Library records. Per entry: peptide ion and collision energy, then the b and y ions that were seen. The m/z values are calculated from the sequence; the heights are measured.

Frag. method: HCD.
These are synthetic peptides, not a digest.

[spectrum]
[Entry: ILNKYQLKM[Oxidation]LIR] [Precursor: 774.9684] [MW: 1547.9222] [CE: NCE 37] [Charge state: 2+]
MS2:
	175.119 (100) <y1>
	227.175 (100) <b2>
	288.203 (23) <y2>
	341.218 (34) <b3>
	401.287 (27) <y3>
	469.313 (11) <b4>
	540.815 (13) <y8^2>
	548.323 (23) <y4>
	604.863 (32) <y9^2>
	632.377 (38) <b5>
	661.884 (17) <y10^2>
	676.417 (41) <y5>
	718.426 (11) <y11^2>
	760.435 (13) <b6>
	789.502 (34) <y6>
	873.519 (9) <b7>
	917.560 (73) <y7>
	1080.623 (66) <y8>
	1208.718 (16) <y9>
	1322.761 (14) <y10>

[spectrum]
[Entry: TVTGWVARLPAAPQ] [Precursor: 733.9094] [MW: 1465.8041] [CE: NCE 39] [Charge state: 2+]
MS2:
	147.076 (30) <y1>
	201.123 (17) <b2>
	244.129 (100) <y2>
	302.171 (3) <b3>
	315.166 (7) <y3>
	359.193 (2) <b4>
	483.256 (4) <y5>
	545.272 (2) <b5>
	596.340 (1) <y6>
	644.340 (2) <b6>
	683.385 (1) <y13^2>
	715.377 (1) <b7>
	752.441 (4) <y7>
	823.478 (13) <y8>
	871.478 (10) <b8>
	922.547 (15) <y9>
	984.562 (2) <b9>
	1081.615 (1) <b10>
	1108.626 (5) <y10>
	1152.652 (7) <b11>
	1165.648 (8) <y11>
	1223.690 (7) <b12>
	1266.695 (10) <y12>

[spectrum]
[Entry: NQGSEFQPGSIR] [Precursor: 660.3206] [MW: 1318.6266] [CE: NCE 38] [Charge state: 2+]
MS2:
	175.119 (20) <y1>
	243.109 (23) <b2>
	288.203 (6) <y2>
	300.130 (7) <b3>
	375.235 (3) <y3>
	387.162 (2) <b4>
	432.257 (7) <y4>
	529.309 (100) <y5>
	657.368 (21) <y6>
	804.436 (36) <y7>
	933.479 (17) <y8>
	1020.511 (19) <y9>
	1077.532 (64) <y10>

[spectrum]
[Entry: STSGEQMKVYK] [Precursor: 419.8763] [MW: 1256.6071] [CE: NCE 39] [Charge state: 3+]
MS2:
	147.113 (100) <y1>
	189.087 (32) <b2>
	310.176 (73) <y2>
	409.245 (29) <y3>
	537.340 (20) <y4>
	668.380 (18) <y5>
	796.439 (14) <y6>